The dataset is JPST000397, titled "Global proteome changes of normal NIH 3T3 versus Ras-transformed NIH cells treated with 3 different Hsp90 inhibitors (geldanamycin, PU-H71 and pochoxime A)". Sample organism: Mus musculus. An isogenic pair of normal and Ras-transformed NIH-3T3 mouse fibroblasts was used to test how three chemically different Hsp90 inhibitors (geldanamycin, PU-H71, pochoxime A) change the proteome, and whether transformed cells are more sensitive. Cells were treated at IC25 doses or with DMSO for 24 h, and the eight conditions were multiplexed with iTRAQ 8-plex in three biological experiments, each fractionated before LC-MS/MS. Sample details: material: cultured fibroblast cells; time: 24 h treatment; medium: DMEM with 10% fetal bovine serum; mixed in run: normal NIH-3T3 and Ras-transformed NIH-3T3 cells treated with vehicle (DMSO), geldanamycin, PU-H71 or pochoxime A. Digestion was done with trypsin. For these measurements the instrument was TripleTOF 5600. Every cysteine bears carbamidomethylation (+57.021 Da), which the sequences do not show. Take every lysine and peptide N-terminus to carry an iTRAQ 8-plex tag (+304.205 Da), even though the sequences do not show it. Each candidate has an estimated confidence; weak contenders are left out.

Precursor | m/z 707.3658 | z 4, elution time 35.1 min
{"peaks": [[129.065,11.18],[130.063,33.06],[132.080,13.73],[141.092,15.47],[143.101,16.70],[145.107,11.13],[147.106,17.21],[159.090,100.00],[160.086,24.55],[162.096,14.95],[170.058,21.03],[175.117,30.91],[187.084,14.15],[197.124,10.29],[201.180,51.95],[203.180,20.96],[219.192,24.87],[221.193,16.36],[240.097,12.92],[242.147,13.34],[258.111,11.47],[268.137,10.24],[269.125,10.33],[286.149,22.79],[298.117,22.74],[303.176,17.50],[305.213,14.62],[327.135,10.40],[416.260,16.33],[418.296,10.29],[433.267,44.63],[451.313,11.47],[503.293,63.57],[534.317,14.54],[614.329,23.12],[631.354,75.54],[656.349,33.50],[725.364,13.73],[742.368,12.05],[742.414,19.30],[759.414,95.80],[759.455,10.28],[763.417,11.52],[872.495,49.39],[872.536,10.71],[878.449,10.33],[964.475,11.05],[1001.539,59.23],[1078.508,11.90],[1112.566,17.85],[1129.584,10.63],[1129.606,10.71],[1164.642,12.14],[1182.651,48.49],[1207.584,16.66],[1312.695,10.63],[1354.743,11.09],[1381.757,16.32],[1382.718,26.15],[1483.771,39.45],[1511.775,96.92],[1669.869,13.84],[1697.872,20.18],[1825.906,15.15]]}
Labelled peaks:
* 175.117 = y1 +R
* 303.176 = y2 +Q
* 416.260 = y3 +I
* 503.293 = y4 +S
* 631.354 = y5 +Q
* 759.414 = y6 +Q
* 872.495 = y7 +L
* 1001.539 = y8 +E
* 1129.606 = y9 +Q
* 433.267 = b1 +Q
* 534.317 = b4 2+ +SKD
* 1182.651 = b5 +D
* 656.349 = b6 2+ +E
* 1382.718 = b7 +A
* 1511.775 = b8 +E
* 1697.872 = b9 +W
* 1825.906 = b10 +Q
* 286.149 = y2-NH3
* 614.329 = y5-NH3
* 1112.566 = y9-NH3
* 1164.642 = b5-H2O
* 1354.743 = a7
* 1483.771 = a8
* 1669.869 = a9
* 242.147 = internal LQ
* 159.090 = imm W
* 305.213 = tag ion
Putative IDs:
#1 QSKDDEAEWQELQQSIQR (confident)
Theoretical neutral mass: 2825.4405 Da
Error: -2.3 ppm
Bonds covered: 15 of 17
Protein's organism: Mus musculus